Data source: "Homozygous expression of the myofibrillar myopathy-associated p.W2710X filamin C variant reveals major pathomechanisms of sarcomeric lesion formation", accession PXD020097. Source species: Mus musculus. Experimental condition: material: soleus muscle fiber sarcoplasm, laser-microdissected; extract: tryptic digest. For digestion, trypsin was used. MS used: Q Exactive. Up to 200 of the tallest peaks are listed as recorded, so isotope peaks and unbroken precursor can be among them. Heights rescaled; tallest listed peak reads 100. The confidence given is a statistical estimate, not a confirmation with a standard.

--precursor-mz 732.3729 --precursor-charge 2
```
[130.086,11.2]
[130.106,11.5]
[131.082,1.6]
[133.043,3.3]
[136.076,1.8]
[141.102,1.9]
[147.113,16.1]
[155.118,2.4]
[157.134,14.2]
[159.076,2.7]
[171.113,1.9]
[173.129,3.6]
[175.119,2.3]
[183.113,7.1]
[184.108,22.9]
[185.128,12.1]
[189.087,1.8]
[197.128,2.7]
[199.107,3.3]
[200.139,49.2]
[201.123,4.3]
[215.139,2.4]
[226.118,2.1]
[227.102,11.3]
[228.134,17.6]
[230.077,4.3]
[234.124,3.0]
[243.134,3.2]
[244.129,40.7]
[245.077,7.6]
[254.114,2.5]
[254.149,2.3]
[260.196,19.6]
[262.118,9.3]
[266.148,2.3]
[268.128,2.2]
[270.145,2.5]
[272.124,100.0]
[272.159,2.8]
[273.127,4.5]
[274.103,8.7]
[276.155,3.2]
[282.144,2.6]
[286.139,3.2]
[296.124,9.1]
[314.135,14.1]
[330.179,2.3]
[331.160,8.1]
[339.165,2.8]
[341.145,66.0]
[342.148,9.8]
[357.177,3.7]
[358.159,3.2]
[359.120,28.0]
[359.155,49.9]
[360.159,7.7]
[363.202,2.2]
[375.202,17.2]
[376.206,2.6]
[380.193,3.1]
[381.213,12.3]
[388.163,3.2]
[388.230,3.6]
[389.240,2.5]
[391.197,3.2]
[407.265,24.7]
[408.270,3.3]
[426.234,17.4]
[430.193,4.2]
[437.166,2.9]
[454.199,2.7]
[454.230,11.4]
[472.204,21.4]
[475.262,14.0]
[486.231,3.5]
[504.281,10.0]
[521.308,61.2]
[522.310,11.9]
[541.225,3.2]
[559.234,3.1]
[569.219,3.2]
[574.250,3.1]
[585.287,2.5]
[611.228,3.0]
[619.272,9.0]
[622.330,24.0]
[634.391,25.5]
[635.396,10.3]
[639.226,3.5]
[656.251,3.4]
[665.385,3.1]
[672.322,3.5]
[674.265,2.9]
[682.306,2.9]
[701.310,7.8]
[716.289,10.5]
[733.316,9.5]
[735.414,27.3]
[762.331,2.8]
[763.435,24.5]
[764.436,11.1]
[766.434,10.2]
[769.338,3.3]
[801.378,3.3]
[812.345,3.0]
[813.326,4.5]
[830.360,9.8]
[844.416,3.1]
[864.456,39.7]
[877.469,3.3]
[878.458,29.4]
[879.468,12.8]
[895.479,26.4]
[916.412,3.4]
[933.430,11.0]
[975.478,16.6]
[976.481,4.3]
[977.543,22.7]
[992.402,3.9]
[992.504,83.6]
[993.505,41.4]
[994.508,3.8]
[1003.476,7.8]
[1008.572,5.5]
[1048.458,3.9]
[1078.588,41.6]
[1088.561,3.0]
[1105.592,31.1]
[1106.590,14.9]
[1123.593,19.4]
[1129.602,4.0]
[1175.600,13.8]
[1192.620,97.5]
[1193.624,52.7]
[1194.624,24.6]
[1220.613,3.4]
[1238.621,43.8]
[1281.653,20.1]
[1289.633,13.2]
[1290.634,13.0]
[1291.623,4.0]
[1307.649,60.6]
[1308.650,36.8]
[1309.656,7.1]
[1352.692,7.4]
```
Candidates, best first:
* [Carbamidomethyl]-VDSLNDEINFLK, 0.85
PTMs: carbamidomethylation on the N-terminus
Elemental formula: C64H102N16O23
Monoisotopic mass: 1462.7304 Da
Share of listed intensity explained: 67%
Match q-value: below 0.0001
Neutral mass: 1462.731 Da
Order not shown by the fragments: none
Interpreted peaks:
272.124,b2+
1192.620,y10+
992.504,y8+
341.145,b3-H2O+
521.308,y4+
1307.649,y11+
1193.624,y10+ 13C
359.155,b3+
200.139,internal LN-CO
993.505,y8+ 13C
244.129,a2+
1308.650,y11+ 13C
1105.592,y9+
878.458,y7+
359.120,internal NDE
634.391,y5+
407.265,y3+
1194.624,y10+ 13C2
763.435,y6+
472.204,internal LNDE
260.196,y2+
228.134,internal LN
375.202,internal INF
975.478,y8-NH3+
147.113,y1+
1106.590,y9+ 13C
1175.600,y10-NH3+
1289.633,y11-H2O+
1290.634,y11-H2O+ 13C
879.468,y7+ 13C
522.310,y4+ 13C
454.230,b4-H2O+
130.086,y1-NH3+
764.436,y6+ 13C
635.396,y5+ 13C
504.281,y4-NH3+
830.360,b7+
342.148,b3-H2O+ 13C
262.118,internal NF
331.160,a3+
701.310,b6+
360.159,b3+ 13C
245.077,internal DE
1309.656,y11+ 13C2
183.113,internal SL-H2O
813.326,b7-NH3+
273.127,b2+ 13C
201.123,internal SL
976.481,y8-NH3+ 13C
230.077,internal ND
430.193,internal DSLN
994.508,y8+ 13C2
357.177,internal EIN
173.129,internal SL-CO
408.270,y3+ 13C
358.159,internal DEI
243.134,internal EI
812.345,b7-H2O+
234.124,internal NF-CO
1088.561,y9-NH3+
339.165,internal EIN-H2O
376.206,internal INF 13C
254.114,b2-H2O+
215.139,internal EI-CO